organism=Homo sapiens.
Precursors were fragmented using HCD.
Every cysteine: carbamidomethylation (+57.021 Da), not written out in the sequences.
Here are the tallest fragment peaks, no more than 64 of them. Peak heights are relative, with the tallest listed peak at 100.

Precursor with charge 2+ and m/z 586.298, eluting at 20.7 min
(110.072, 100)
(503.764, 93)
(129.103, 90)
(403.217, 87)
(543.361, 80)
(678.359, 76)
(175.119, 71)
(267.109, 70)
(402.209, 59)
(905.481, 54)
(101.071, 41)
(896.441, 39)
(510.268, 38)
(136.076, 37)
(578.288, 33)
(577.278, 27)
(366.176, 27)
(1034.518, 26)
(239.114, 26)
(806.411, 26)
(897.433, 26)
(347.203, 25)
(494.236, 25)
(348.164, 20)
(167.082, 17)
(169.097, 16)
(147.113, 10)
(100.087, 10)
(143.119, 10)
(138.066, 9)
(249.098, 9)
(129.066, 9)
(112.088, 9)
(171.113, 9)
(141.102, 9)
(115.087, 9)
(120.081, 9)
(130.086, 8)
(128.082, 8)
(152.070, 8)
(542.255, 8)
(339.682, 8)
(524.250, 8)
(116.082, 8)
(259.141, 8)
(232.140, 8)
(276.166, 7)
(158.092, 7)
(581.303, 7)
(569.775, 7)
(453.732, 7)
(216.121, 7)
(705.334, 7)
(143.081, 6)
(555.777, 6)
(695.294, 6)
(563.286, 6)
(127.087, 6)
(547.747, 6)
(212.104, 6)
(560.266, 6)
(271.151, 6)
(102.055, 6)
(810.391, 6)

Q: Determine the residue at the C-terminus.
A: Residue: arginine (R).

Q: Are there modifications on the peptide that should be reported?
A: No reportable modification.

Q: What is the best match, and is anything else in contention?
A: HEVQPAYATR - 0.99

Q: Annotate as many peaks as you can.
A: immonium Q = 101.071, immonium E = 102.055, immonium H = 110.072, immonium R-NH3 = 112.088, immonium Y = 136.076, internal PA-CO = 141.102, y1-NH3 = 158.092, internal PA = 169.097, y1 = 175.119, a2 = 239.114, b2-H2O = 249.098, y2-NH3 = 259.141, b2 = 267.109, y2 = 276.166, y6²⁺ = 339.682, y3 = 347.203, b3-H2O = 348.164, b3 = 366.176, b4 = 494.236, y4 = 510.268, y5-H2O = 563.286, y5 = 581.303, y6 = 678.359, y7 = 806.411, y8 = 905.481, y9 = 1034.518

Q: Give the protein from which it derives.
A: Egl nine homolog 1 (EGLN1, Q9GZT9), residues 374 to 383.

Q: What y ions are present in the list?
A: y1, y2, y3, y4, y5, y6, y7, y8 and y9.

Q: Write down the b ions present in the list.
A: b2, b3 and b4.

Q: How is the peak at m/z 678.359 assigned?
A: m/z 678.359 is labelled y6, which refers to the last 6 residues (PAYATR), charge 1+.